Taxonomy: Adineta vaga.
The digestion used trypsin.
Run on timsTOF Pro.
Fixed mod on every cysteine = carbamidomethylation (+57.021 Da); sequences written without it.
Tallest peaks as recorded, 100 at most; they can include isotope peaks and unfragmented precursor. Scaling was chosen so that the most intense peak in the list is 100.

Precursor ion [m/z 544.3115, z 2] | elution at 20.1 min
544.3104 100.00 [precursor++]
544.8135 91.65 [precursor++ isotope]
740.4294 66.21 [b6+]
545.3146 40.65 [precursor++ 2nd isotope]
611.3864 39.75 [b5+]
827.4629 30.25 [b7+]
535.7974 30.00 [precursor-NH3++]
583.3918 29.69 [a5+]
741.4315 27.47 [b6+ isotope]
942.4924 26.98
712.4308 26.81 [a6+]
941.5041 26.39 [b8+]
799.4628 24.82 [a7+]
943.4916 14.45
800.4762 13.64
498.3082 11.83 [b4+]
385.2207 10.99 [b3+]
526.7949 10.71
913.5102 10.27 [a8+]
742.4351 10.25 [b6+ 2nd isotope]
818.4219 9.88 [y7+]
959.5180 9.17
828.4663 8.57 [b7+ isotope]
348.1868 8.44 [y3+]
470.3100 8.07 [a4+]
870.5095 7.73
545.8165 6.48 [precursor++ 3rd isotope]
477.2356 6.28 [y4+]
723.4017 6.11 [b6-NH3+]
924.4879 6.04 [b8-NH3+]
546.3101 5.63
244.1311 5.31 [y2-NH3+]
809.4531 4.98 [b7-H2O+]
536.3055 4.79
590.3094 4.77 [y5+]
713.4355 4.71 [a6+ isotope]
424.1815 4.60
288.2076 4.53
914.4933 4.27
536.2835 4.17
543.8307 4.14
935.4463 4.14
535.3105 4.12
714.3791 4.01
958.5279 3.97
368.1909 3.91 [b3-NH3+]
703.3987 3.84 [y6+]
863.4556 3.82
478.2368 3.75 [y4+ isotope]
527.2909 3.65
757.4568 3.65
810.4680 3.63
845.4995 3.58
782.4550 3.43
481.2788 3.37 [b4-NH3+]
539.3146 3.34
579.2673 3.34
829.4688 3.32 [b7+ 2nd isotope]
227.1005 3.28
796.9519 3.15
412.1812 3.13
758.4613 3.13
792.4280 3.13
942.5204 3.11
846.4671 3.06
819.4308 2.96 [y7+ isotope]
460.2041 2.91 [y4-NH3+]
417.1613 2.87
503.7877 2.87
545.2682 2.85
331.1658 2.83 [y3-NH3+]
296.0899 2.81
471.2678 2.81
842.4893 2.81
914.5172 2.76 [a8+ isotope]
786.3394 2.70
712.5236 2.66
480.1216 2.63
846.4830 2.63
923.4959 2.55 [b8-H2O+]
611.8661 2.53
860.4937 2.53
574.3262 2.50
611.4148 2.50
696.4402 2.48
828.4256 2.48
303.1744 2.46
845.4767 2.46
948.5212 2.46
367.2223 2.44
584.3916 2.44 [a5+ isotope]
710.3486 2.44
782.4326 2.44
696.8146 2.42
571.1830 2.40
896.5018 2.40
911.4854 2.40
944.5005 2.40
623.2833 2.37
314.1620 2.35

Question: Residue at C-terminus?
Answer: K, lysine.

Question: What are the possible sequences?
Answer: LRDLLESNK
How sure: 99%

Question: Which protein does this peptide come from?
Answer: Uncharacterized protein (EDS130_LOCUS12123, A0A814CXY2, Adineta ricciae), residues 54 to 62 (not unique: other genes encoding it, 3).

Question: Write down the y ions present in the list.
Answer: y3, y4, y5, y6 and y7.

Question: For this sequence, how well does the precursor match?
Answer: The calculated m/z comes out at 544.3089, for an error of +4.7 ppm.